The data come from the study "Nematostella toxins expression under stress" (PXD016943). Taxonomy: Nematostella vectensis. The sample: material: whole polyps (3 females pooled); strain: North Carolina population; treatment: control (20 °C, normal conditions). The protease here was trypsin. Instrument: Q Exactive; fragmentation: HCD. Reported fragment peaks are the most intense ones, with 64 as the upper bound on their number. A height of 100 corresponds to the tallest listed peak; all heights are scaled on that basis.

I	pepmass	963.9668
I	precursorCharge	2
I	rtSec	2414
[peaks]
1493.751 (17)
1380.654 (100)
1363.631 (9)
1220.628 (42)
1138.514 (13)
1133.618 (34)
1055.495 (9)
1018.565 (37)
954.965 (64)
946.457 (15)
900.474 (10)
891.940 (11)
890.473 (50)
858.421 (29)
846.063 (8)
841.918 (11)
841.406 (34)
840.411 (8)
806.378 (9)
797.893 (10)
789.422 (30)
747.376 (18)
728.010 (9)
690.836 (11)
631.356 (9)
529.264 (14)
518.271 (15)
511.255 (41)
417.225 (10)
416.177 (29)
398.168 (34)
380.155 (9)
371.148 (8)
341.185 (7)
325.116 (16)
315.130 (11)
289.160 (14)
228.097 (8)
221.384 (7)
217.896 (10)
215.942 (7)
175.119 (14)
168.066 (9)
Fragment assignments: {"1380.654": "y12", "954.965": "prec-H2O++", "890.473": "y8", "1220.628": "y11", "1018.565": "y9", "841.406": "y15++", "789.422": "y7", "416.177": "b5-H2O", "747.376": "y13++", "1493.751": "y13", "518.271": "y4", "175.119": "y1", "529.264": "b6-H2O", "289.160": "y2", "1138.514": "b11", "891.940": "y16++", "690.836": "y12++", "315.130": "b4-H2O", "417.225": "y3", "797.893": "y14++", "631.356": "y5", "1363.631": "y12-NH3", "228.097": "b3-H2O"}
Sequences that fit:
1. GSTSTIC[Carbamidomethyl]SDKTGTLTQNR [0.99]
Modifications: carbamidomethylation on C7
Formula: C75H131N25O32S
Theoretical neutral mass: 1925.9113 Da
Error: +4.0 ppm
Bonds covered: 14 of 17
Neutral mass: 1925.919 Da